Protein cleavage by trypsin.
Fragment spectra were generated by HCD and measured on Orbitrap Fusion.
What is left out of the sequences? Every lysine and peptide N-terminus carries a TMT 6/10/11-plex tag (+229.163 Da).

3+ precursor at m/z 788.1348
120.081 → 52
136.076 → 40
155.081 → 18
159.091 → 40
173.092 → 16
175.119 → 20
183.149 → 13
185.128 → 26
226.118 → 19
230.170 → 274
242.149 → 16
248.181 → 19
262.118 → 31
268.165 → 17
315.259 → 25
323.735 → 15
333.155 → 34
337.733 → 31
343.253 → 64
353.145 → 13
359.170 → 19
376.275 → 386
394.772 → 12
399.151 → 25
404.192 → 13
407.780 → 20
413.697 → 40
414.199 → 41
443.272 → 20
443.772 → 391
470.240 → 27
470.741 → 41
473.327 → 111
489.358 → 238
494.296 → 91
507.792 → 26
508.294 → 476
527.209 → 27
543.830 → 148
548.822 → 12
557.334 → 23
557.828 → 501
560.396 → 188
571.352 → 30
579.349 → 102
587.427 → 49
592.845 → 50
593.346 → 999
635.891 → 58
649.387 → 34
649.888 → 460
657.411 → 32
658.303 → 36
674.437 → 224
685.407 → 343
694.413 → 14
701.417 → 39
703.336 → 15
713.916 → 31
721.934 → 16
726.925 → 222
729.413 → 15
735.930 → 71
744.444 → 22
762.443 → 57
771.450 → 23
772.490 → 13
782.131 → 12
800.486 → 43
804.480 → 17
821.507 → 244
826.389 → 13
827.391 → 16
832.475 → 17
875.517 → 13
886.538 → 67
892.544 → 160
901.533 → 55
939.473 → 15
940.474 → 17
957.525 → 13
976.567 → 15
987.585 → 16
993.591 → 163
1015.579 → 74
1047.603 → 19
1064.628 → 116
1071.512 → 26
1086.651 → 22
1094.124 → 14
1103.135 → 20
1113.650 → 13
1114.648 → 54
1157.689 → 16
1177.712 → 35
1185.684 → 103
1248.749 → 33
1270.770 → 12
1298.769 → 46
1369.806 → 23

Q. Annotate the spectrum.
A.
120.081	F immonium
155.081	AT-H2O internal
173.092	AT internal
185.128	AL internal
230.170	tag ion
262.118	FN internal
333.155	AFN internal
337.733	b2++
376.275	y1
404.192	AFNA internal
443.772	b4++
489.358	y2
508.294	b5++
548.822	b6-H2O++
557.828	b6++
560.396	y3
587.427	b1
593.346	b7++
649.888	b8++
657.411	y4-NH3
674.437	y4
685.407	b9++
726.925	b10-H2O++
735.930	b10++
762.443	b11-H2O++
771.450	b11++
782.131	precursor-H2O+++
804.480	y5-NH3
821.507	y5
875.517	y6-NH3
886.538	b4
892.544	y6
976.567	y7-NH3
987.585	a5
993.591	y7
1015.579	b5
1047.603	y8-NH3
1064.628	y8
1086.651	a6
1114.648	b6
1157.689	a7
1177.712	y9
1185.684	b7
1248.749	y10
1270.770	a8
1298.769	b8
1369.806	b9

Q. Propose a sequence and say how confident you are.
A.
  KSPDEVALATAFNALK (confidence 99%)

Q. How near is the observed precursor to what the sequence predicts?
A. Referenced to the computed m/z of 788.1365, the error is -2.1 ppm.

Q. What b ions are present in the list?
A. b1, b2, b4, b5, b6, b7, b8, b9, b10 and b11.

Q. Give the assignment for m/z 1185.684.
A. You are looking at b7 at m/z 1185.684, which corresponds to the first 7 residues (KSPDEVA), charge 1+.